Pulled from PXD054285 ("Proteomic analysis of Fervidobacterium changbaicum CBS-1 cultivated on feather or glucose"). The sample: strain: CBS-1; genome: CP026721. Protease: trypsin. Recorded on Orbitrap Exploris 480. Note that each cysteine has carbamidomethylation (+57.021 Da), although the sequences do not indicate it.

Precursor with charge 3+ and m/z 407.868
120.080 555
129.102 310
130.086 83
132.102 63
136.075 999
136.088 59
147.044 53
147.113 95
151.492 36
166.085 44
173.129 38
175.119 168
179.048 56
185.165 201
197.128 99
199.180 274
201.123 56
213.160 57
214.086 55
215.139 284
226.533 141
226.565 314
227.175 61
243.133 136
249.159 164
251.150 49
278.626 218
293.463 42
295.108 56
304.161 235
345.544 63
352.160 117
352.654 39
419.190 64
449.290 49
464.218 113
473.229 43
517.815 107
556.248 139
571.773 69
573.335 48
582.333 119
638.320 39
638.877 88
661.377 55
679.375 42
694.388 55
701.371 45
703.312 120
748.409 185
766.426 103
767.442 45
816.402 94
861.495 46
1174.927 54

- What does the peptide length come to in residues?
  It contains 9 residues.

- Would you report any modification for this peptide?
  Nope.

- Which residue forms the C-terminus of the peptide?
  Arginine (R).

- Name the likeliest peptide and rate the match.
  {"YIELFHDER": 0.99}

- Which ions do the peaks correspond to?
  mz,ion
136.075,immonium Y
120.080,immonium F
215.139,internal IE-CO
304.161,y2
278.626,y4++
175.119,y1
249.159,a2
556.248,y4
243.133,internal IE
703.312,y5
352.160,y5++
464.218,y7-H2O++
816.402,y6
419.190,y3
473.229,y7++